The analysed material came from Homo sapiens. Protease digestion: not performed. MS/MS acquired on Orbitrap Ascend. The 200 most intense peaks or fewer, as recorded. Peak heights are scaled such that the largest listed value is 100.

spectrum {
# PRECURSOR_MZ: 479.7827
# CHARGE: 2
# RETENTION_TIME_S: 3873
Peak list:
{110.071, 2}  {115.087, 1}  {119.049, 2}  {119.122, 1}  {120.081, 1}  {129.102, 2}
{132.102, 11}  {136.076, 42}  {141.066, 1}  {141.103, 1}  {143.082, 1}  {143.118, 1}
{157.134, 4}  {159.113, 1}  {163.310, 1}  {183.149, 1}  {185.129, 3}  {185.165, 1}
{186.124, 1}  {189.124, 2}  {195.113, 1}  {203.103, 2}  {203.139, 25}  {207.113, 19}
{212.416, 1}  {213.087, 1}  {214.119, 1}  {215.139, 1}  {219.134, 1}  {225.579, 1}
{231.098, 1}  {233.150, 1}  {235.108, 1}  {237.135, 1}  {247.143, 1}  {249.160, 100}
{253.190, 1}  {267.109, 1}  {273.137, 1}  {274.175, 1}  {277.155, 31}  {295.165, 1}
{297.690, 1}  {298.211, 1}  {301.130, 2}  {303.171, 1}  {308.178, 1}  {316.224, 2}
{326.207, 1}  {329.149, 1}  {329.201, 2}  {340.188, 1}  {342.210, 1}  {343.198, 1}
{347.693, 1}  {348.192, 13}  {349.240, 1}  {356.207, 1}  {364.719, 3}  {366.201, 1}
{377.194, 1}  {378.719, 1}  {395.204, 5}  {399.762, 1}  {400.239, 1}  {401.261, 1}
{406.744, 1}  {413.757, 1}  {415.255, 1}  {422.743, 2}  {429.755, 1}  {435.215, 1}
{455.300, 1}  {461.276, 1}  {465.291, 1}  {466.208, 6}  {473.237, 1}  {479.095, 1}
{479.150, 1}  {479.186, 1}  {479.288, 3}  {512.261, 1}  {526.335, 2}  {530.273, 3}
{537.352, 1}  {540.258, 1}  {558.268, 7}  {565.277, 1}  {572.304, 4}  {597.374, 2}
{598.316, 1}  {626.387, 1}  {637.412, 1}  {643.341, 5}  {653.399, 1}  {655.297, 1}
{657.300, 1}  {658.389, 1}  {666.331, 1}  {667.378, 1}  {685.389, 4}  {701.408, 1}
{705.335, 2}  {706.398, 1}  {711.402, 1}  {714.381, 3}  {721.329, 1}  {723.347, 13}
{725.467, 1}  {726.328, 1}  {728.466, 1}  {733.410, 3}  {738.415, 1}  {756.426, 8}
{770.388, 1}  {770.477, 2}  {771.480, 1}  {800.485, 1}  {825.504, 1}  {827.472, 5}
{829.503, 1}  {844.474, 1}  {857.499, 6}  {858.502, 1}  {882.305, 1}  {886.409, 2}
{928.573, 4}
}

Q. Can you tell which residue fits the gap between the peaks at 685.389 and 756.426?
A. The gap amounts to 71.037; the matching residue is alanine (A) at residue mass 71.037.

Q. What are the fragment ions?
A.
  132.10 y1+
  203.14 y2+
  274.18 y3+
  728.47 y7+
  231.10 b2+
  473.24 b4+
  572.30 b5+
  685.39 b6+
  343.20 b6++
  756.43 b7+
  378.72 b7++
  185.13 y2-H2O+
  213.09 b2-H2O+
  667.38 b6-H2O+
  738.42 b7-H2O+
  203.10 a2+

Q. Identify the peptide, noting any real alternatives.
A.
- TEKNVIAAL (confidence 0.90)
- AVTSNVAIAL (confidence 0.05)
The fragments do not clearly separate these candidates.

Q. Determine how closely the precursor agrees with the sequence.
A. Calculated m/z 479.7820 implies an error of +1.4 ppm.

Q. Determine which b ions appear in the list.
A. b2, b4, b5, b6 and b7.